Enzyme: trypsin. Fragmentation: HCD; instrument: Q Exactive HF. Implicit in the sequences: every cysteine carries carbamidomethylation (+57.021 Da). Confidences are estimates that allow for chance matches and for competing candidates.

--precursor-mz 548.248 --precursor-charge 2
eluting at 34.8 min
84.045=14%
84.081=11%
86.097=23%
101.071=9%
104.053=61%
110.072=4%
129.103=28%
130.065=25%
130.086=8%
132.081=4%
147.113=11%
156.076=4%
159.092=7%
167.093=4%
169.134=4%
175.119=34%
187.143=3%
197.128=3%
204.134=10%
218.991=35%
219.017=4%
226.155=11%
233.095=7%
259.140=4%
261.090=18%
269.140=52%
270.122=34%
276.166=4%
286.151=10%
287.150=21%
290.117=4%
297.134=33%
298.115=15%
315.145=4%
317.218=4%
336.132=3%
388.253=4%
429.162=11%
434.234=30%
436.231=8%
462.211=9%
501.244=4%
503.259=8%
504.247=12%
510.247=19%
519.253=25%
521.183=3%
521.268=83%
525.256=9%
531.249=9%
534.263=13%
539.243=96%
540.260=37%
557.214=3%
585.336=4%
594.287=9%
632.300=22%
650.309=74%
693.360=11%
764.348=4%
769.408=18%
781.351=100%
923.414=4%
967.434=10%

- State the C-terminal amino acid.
  The residue is arginine (R).

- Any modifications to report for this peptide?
  Modifications to report: none.

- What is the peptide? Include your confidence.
  QWMESGTTR
Confidence: 99%
Competing matches: nothing close

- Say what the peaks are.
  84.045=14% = immonium E-H2O
84.081=11% = ?
86.097=23% = ?
101.071=9% = a1
104.053=61% = immonium M
110.072=4% = ?
129.103=28% = ?
130.065=25% = ?
130.086=8% = ?
132.081=4% = ?
147.113=11% = ?
156.076=4% = ?
159.092=7% = immonium W
167.093=4% = ?
169.134=4% = ?
175.119=34% = y1
187.143=3% = ?
197.128=3% = ?
204.134=10% = ?
218.991=35% = ?
219.017=4% = ?
226.155=11% = ?
233.095=7% = ME-CO internal
259.140=4% = y2-NH3
261.090=18% = ME internal
269.140=52% = ?
270.122=34% = ?
276.166=4% = y2
286.151=10% = ?
287.150=21% = a2
290.117=4% = ?
297.134=33% = b2-H2O
298.115=15% = b2-NH3
315.145=4% = b2
317.218=4% = ?
336.132=3% = ?
388.253=4% = ?
429.162=11% = b3-NH3
434.234=30% = y4
436.231=8% = ?
462.211=9% = ?
501.244=4% = ?
503.259=8% = y5-H2O
504.247=12% = ?
510.247=19% = ?
519.253=25% = ?
521.183=3% = ?
521.268=83% = y5
525.256=9% = ?
531.249=9% = ?
534.263=13% = ?
539.243=96% = precursor-H2O^2+
540.260=37% = ?
557.214=3% = b4-H2O
585.336=4% = ?
594.287=9% = ?
632.300=22% = y6-H2O
650.309=74% = y6
693.360=11% = ?
764.348=4% = ?
769.408=18% = ?
781.351=100% = y7
923.414=4% = ?
967.434=10% = y8